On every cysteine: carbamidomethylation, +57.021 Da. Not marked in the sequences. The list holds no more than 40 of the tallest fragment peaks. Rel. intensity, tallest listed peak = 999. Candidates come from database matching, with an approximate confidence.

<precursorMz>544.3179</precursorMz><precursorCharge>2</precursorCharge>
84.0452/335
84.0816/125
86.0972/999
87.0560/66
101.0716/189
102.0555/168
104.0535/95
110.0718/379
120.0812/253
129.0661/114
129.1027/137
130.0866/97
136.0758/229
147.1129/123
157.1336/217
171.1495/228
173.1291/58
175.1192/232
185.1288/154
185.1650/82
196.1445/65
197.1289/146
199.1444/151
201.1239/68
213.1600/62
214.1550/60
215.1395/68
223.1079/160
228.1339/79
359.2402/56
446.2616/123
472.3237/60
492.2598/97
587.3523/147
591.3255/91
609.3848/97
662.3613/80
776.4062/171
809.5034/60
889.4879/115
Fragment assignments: 86.0972 (L/I immonium) | 87.0560 (N immonium) | 136.0758 (Y immonium) | 171.1495 (a2) | 175.1192 (y1) | 199.1444 (b2) | 228.1339 (int AVG) | 492.2598 (y4) | 591.3255 (y5) | 662.3613 (y6) | 776.4062 (y7) | 889.4879 (y8)
Candidate sequences:
- VVINAVGPYR (prob. 99%)
Molecular formula: C50H82N14O13
Precursor error: +2.5 ppm
Intensity explained: 41%
Cleavages seen: 6 of 9
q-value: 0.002
Neutral mass: 1086.621 Da
Stretches of unproven order: G7-Y9

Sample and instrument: The digesting enzyme was trypsin. Fragmentation technique: HCD.